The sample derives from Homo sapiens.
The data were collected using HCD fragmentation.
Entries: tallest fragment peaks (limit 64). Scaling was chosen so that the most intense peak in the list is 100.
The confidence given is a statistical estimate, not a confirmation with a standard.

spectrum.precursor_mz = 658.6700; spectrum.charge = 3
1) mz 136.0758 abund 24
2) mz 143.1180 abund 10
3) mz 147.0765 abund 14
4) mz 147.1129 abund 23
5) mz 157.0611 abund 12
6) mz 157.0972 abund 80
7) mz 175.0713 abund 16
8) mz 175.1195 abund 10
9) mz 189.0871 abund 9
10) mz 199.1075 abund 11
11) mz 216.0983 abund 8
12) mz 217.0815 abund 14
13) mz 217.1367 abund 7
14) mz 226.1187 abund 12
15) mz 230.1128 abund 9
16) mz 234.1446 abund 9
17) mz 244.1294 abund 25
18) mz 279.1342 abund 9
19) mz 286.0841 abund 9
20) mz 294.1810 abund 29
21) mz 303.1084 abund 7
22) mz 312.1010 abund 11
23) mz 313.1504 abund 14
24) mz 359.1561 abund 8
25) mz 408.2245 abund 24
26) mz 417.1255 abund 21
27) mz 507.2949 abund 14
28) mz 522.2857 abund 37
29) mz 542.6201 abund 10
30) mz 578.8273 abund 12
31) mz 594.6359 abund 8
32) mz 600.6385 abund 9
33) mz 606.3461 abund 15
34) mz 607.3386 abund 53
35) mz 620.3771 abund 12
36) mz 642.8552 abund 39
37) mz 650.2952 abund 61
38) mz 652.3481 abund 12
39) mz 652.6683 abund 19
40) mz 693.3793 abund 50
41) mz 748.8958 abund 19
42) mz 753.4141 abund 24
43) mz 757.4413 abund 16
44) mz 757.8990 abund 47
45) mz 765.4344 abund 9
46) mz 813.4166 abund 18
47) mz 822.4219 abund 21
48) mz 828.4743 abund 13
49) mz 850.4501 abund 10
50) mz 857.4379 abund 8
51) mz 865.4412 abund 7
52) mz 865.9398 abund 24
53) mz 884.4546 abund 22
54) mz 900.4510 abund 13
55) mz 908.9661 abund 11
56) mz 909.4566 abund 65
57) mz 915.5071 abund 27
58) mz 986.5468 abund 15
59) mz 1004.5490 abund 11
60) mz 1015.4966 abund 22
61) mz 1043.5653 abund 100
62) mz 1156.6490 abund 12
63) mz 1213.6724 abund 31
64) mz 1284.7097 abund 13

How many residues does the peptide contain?
It has 20 residues.

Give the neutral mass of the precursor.
With 1.00728 as the proton mass, (m/z − 1.00728) × 3 = 1972.988 Da.

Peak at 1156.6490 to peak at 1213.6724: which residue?
Difference 57.0234, in line with glycine (G) (residue mass 57.0215).

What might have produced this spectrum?
GVSSQ[+0.9840]ETAGIGASAHLVNFK, probability 99%

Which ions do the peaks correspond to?
y10 = 1043.5653 | b2 = 157.0972 | y18++ = 909.4566 | y12++ = 607.3386 | y14++ = 693.3793 | y15++ = 757.8990 | y13++ = 642.8552 | y10++ = 522.2857 | y12 = 1213.6724 | y2 = 294.1810 | y8 = 915.5071 | b3 = 244.1294 | y3 = 408.2245 | y17++ = 865.9398 | y1 = 147.1129 | y16++ = 822.4219 | y15-H2O++ = 748.8958 | parent-H2O+++ = 652.6683 | y16-H2O++ = 813.4166 | y6 = 757.4413 | internal SS = 175.0713 | y9 = 986.5468 | internal SQ[+0.9840] = 217.0815 | y4 = 507.2949 | b4-H2O = 313.1504 | internal SS-CO = 147.0765 | y7 = 828.4743 | y18-H2O++ = 900.4510 | y13 = 1284.7097 | y11 = 1156.6490 | y5 = 620.3771 | b3-H2O = 226.1187 | internal SS-H2O = 157.0611 | y11++ = 578.8273 | internal SQ[+0.9840]-CO = 189.0871 | internal TAG = 230.1128 | internal GAS = 216.0983 | internal ETAG = 359.1561

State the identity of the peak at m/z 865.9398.
The signal at m/z 865.9398 corresponds to y17++, namely the last 17 residues (SQETAGIGASAHLVNFK), charge 2+.

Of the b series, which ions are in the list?
b2 and b3.

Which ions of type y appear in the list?
y1, y2, y3, y4, y5, y6, y7, y8, y9, y10, y11, y12, y13, y14, y15, y16, y17 and y18.

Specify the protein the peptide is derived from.
Nicotinamide phosphoribosyltransferase (NAMPT, P43490), residues 197 to 216.